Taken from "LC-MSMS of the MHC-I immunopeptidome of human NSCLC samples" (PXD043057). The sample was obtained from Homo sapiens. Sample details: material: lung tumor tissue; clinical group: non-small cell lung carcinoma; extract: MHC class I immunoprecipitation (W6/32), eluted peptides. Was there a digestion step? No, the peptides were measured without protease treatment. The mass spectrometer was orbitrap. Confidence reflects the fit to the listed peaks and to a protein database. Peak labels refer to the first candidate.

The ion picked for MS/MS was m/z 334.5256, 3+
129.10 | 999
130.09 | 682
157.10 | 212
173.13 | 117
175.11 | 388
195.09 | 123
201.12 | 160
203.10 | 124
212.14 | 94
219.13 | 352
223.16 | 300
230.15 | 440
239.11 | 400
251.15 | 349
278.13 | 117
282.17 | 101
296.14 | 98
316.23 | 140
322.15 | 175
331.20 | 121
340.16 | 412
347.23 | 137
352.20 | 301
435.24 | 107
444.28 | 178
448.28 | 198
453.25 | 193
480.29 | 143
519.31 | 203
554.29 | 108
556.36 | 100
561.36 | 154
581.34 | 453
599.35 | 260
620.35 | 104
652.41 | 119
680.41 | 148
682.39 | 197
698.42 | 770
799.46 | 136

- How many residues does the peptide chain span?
  9 residues long.

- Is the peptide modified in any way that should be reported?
  Nope.

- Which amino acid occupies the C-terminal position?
  That is valine (V).

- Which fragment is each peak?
  y2 (219.13); y3 (347.23); y4 (448.28); y5 (561.36); y6 (698.42); b2 (203.10); b5 (554.29); y2-H2O (201.12); y6-H2O (680.41); a2 (175.11); internal TTH-H2O (322.15); internal TKT (331.20); internal TTH (340.16); internal THI (352.20); internal ITKT (444.28); internal TTHI (453.25); internal HITK (480.29)

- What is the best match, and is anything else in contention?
  TTTHITKTV (99%)

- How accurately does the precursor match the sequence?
  Theoretical m/z = 334.5257, thus error = -0.3 ppm.

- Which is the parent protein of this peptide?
  Band 4.1-like protein 2 (EPB41L2, O43491), residues 937 to 945; the same sequence is also encoded elsewhere (other genes: 1).

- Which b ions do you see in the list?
  b2 and b5.

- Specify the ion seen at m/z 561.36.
  At m/z 561.36: y5, corresponding to the last 5 residues (ITKTV), charge 1+.